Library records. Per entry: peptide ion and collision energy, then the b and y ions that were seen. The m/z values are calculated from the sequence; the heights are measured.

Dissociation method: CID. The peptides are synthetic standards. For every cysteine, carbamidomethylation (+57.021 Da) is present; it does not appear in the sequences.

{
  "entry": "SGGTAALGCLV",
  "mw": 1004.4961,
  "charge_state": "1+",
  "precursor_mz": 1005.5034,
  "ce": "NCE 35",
  "mzs": [391.201, 445.204, 558.288, 561.307, 615.310, 632.344, 703.381, 775.340, 804.428, 861.450, 888.424],
  "intensities": [18, 53, 228, 263, 88, 280, 88, 386, 35, 105, 999],
  "ion": ["y3", "b6", "b7", "y5", "b8", "y6", "y7", "b9", "y8", "y9", "b10"]
}

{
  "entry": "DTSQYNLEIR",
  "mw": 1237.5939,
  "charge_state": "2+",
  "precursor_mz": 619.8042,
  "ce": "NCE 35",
  "mzs": [175.119, 217.082, 288.203, 304.114, 404.222, 417.246, 432.173, 468.251, 511.767, 530.330, 562.291, 595.236, 644.373, 709.279, 807.436, 822.363, 935.495, 951.405, 1022.527, 1064.490],
  "intensities": [30, 100, 280, 20, 10, 430, 120, 60, 849, 250, 50, 240, 579, 80, 999, 190, 210, 140, 270, 150],
  "ion": ["y1", "b2", "y2", "b3", "y6++", "y3", "b4", "y7++", "y8++", "y4", "y9++", "b5", "y5", "b6", "y6", "b7", "y7", "b8", "y8", "b9"]
}

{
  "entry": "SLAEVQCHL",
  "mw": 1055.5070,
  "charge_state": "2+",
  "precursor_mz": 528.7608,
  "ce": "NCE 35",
  "mzs": [201.123, 269.161, 272.160, 328.663, 401.203, 429.191, 463.213, 485.245, 500.271, 557.250, 628.330, 656.318, 785.361, 788.361, 856.398, 925.420],
  "intensities": [350, 50, 170, 50, 210, 999, 230, 50, 260, 420, 70, 450, 400, 40, 909, 20],
  "ion": ["b2", "y2", "b3", "y5++", "b4", "y3", "b8++", "y8++", "b5", "y4", "b6", "y5", "y6", "b7", "y7", "b8"]
}

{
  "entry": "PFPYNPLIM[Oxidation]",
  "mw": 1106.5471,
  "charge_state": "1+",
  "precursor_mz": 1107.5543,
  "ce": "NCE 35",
  "mzs": [489.274, 505.245, 603.317, 619.287, 716.340, 766.380, 829.424, 863.433, 942.508, 1010.502],
  "intensities": [280, 60, 90, 230, 30, 30, 220, 410, 999, 40],
  "ion": ["y4", "b4", "y5", "b5", "b6", "y6", "b7", "y7", "b8", "y8"]
}

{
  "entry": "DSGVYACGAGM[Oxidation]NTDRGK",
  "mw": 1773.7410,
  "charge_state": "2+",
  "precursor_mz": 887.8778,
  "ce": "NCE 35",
  "mzs": [359.156, 522.219, 576.310, 591.753, 593.257, 627.272, 690.353, 708.803, 753.287, 758.338, 786.848, 810.309, 830.364, 837.388, 894.410, 965.447, 1022.468, 1182.499, 1253.536, 1416.599],
  "intensities": [53, 53, 53, 26, 53, 79, 53, 210, 53, 53, 184, 53, 999, 105, 53, 53, 184, 184, 158, 79],
  "ion": ["b4", "b5", "y5", "y11++", "b6", "y12++", "y6", "y13++", "b7", "y14++", "y15++", "b8", "y16++", "y7", "y8", "y9", "y10", "y11", "y12", "y13"]
}

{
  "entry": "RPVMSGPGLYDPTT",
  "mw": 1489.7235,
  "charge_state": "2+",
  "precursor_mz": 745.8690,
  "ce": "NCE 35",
  "mzs": [221.113, 254.161, 318.166, 353.230, 363.192, 433.193, 448.245, 484.270, 529.776, 571.302, 587.290, 596.256, 628.324, 635.816, 686.340, 709.340, 725.376, 766.362, 782.398, 863.415, 895.482, 920.436, 1007.468, 1058.545, 1138.509, 1173.572, 1270.625],
  "intensities": [20, 40, 250, 40, 20, 140, 10, 70, 50, 60, 110, 120, 140, 160, 999, 370, 50, 10, 60, 80, 300, 60, 60, 420, 40, 809, 50],
  "ion": ["y2", "b2", "y3", "b3", "b7++", "y4", "b9++", "b4", "b10++", "b5", "b11++", "y5", "b6", "b12++", "b13++", "y6", "b7", "y7", "b8", "y8", "b9", "y9", "y10", "b10", "y11", "b11", "b12"]
}

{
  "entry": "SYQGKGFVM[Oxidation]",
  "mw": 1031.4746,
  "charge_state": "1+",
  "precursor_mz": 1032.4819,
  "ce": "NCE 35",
  "mzs": [379.161, 436.183, 469.212, 564.278, 597.307, 621.299, 654.328, 768.367, 782.387, 867.436, 945.450],
  "intensities": [50, 80, 20, 110, 70, 110, 220, 340, 40, 999, 10],
  "ion": ["b3", "b4", "y4", "b5", "y5", "b6", "y6", "b7", "y7", "b8", "y8"]
}

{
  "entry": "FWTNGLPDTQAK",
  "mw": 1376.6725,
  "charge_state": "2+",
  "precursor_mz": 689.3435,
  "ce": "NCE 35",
  "mzs": [334.155, 435.203, 447.256, 472.246, 522.770, 549.246, 562.283, 606.267, 615.809, 659.336, 719.351, 772.420, 829.441, 931.431, 943.484, 1044.532, 1160.537, 1231.574],
  "intensities": [180, 40, 50, 50, 20, 20, 10, 40, 70, 999, 200, 80, 140, 20, 150, 490, 20, 20],
  "ion": ["b2", "b3", "y4", "y9++", "y10++", "b4", "y5", "b5", "y11++", "y6", "b6", "y7", "y8", "b8", "y9", "y10", "b10", "b11"]
}

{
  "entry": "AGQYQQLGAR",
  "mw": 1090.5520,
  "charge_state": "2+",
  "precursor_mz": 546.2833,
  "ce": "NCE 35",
  "mzs": [175.119, 246.156, 257.124, 303.178, 336.693, 416.262, 418.225, 420.188, 482.254, 510.765, 672.379, 676.305, 789.389, 835.442, 846.410, 917.448, 963.501],
  "intensities": [130, 130, 260, 849, 10, 619, 50, 310, 360, 250, 829, 220, 390, 999, 90, 140, 30],
  "ion": ["y1", "y2", "b3", "y3", "y6++", "y4", "y7++", "b4", "y8++", "y9++", "y6", "b6", "b7", "y7", "b8", "b9", "y8"]
}

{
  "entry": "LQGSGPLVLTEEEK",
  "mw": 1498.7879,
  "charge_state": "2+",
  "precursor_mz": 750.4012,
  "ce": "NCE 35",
  "mzs": [242.150, 276.155, 299.171, 386.203, 405.198, 443.225, 534.241, 557.803, 629.830, 635.288, 653.362, 693.859, 847.441, 865.514, 960.525, 966.562, 1057.578, 1095.604, 1114.599, 1201.631, 1224.647, 1258.652, 1353.690],
  "intensities": [90, 30, 30, 30, 30, 20, 90, 10, 70, 290, 20, 140, 200, 70, 30, 30, 290, 40, 280, 110, 40, 999, 20],
  "ion": ["b2", "y2", "b3", "b4", "y3", "b5", "y4", "y10++", "y12++", "y5", "b7", "y13++", "y7", "b9", "y8", "b10", "y9", "b11", "y10", "y11", "b12", "y12", "b13"]
}

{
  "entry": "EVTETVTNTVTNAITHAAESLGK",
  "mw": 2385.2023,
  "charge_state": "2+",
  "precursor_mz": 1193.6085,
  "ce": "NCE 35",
  "mzs": [404.250, 533.293, 560.256, 604.330, 659.325, 675.367, 706.381, 760.372, 812.426, 813.926, 856.429, 864.450, 874.415, 913.474, 927.466, 975.463, 1026.558, 1029.029, 1035.503, 1074.531, 1079.553, 1092.045, 1097.595, 1120.556, 1175.579, 1211.638, 1289.622, 1312.686, 1360.659, 1411.754, 1473.743, 1512.802, 1626.845, 1711.850, 1727.892, 1782.887, 1826.961, 1853.924, 1928.008, 1982.967],
  "intensities": [134, 134, 185, 113, 21, 237, 41, 62, 690, 196, 175, 216, 41, 937, 21, 51, 443, 31, 82, 155, 422, 93, 350, 82, 999, 350, 51, 917, 134, 309, 62, 258, 443, 185, 793, 258, 155, 41, 21, 185],
  "ion": ["y4", "y5", "b5", "y6", "b6", "y7", "y14++", "b7", "y8", "y16++", "b16++", "y17++", "b8", "y9", "b18++", "b9", "y10", "y20++", "b20++", "b10", "y21++", "b21++", "y11", "b22++", "b11", "y12", "b12", "y13", "b13", "y14", "b14", "y15", "y16", "b16", "y17", "b17", "y18", "b18", "y19", "b19"]
}

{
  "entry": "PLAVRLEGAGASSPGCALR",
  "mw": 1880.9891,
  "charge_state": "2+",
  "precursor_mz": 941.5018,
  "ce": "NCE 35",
  "mzs": [282.181, 288.203, 359.240, 381.250, 454.272, 459.727, 482.782, 488.237, 518.301, 519.271, 537.351, 561.817, 576.292, 605.333, 650.435, 673.345, 682.370, 751.381, 760.377, 762.385, 779.477, 797.904, 800.915, 836.499, 847.409, 854.446, 892.975, 907.536, 918.446, 964.557, 975.468, 1035.595, 1046.505, 1103.526, 1122.627, 1209.659, 1232.569, 1306.711, 1345.653, 1363.733, 1523.763, 1594.801, 1600.822, 1707.885],
  "intensities": [20, 10, 20, 20, 20, 20, 40, 20, 10, 30, 151, 10, 20, 61, 71, 242, 20, 182, 172, 111, 666, 61, 30, 121, 151, 71, 61, 161, 313, 81, 232, 131, 91, 999, 101, 252, 222, 20, 404, 50, 30, 50, 10, 192],
  "ion": ["b3", "y2", "y3", "b4", "b9++", "y9++", "b10++", "y10++", "b11++", "y4", "b5", "b12++", "y5", "b13++", "b6", "y6", "b15++", "y15++", "y7", "b16++", "b7", "b17++", "y16++", "b8", "y8", "b18++", "y18++", "b9", "y9", "b10", "y10", "b11", "y11", "y12", "b12", "b13", "y13", "b14", "y14", "b15", "b16", "b17", "y16", "b18"]
}